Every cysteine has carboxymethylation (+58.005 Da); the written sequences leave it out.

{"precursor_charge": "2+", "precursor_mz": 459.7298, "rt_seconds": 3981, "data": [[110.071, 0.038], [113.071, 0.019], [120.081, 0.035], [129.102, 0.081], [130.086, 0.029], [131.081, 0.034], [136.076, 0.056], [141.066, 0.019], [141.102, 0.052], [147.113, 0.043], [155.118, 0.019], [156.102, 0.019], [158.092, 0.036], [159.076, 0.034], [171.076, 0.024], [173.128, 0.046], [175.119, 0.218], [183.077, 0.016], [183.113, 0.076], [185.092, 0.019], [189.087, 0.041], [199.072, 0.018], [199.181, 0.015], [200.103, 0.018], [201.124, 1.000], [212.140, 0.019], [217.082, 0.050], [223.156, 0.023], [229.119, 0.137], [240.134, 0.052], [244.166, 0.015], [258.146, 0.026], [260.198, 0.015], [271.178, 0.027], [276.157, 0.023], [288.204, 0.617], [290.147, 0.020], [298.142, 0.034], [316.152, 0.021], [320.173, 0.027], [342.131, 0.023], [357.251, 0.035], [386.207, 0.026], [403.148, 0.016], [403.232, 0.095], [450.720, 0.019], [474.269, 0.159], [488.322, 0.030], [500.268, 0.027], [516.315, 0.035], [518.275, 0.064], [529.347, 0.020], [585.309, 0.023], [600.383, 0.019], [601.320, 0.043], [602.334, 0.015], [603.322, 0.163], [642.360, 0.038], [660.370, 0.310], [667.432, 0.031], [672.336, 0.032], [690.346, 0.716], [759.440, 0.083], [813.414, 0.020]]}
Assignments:
175.119 → y1
288.204 → y2
403.232 → y3
474.269 → y4
690.346 → y6
229.119 → b2
316.152 → b3
158.092 → y1-NH3
271.178 → y2-NH3
386.207 → y3-NH3
672.336 → y6-H2O
298.142 → b3-H2O
201.124 → a2
189.087 → internal SE-CO
199.072 → internal SE-H2O
217.082 → internal SE
403.148 → internal SEAD
Call: DLSEADLR
P(correct): 99%
Monoisotopic mass: 917.4454 Da | Precursor error: -0.4 ppm | Explained intensity: 63% | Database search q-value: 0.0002 | Protein match: Rho GTPase-activating protein 5 (ARHGAP5, Q13017) | Measured neutral mass: 917.445 Da | Residues whose order the peaks leave open: D1-L2

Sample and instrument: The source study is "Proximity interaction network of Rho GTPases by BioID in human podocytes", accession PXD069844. organism=Homo sapiens. Sample details: material: immortalized podocytes, streptavidin pulldown; treatment: BioID bait Rac1; genotype: nucleotide-free mutant. The digestion used trypsin. Which instrument? Orbitrap Fusion.